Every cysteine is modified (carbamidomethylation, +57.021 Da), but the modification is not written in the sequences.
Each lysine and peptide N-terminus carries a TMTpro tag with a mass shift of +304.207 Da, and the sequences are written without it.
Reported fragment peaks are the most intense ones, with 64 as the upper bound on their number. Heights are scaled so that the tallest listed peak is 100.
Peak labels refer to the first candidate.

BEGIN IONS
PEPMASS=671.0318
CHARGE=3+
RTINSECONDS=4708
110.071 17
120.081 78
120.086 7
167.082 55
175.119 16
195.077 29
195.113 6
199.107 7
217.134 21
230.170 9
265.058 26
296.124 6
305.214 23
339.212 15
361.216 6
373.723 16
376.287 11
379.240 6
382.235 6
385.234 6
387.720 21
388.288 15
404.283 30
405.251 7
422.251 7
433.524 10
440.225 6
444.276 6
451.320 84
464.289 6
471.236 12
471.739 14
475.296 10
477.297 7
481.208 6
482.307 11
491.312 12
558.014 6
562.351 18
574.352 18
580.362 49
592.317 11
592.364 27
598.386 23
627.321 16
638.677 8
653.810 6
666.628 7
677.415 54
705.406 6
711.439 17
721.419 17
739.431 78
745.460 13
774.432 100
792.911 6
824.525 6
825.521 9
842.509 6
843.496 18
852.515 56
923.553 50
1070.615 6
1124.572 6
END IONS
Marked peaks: 451.320 = y1 +K, 580.362 = y2 +E, 677.415 = y3 +P, 339.212 = y3^2, 471.236 = y5^2 +PS[Phospho], 404.283 = b1 +V, 491.312 = b2 +S, 592.364 = b3 +T, 739.431 = b4 +F, 852.515 = b5 +L, 923.553 = b6 +A, 1070.615 = b7 +F, 562.351 = y2-18, 373.723 = y4-98^2, 843.496 = y5-98, 422.251 = y5-98^2, 574.352 = b3-18, 721.419 = b4-18, 376.287 = a1, 711.439 = a4, 824.525 = a5, 265.058 = PS[Phospho] internal, 120.081 = F immonium, 305.214 = tag ion, 471.739 = y5^2 iso1
Proposed peptides:
  VSTFLAFPS[Phospho]PEK, 99%
Modifications: phosphorylation on S9
Elemental formula: C79[13C]14H146N15[15N]4O27P
Calculated monoisotopic mass: 2010.0724 Da
Precursor error: +0.6 ppm
Cleavages seen: 10 of 11
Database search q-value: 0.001
From protein: Ran GTPase-activating protein 1 (RANGAP1, P46060)
Species: Homo sapiens
Neutral mass: 2010.074 Da
Stretches of unproven order: P8-S9

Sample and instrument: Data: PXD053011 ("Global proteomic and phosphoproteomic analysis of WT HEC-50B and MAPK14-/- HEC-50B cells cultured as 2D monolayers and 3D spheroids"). This one is from Homo sapiens. Experimental condition: strain: HEC-50B; material: cells; time: 12 days culture; extract: phosphopeptides (Fe-NTA enrichment); mixed conditions: wild type and MAPK14 knockout, 2D monolayer and 3D spheroid; fraction: 1. Proteins were cut into peptides with trypsin. MS/MS on Orbitrap Exploris 480, fragmentation by HCD.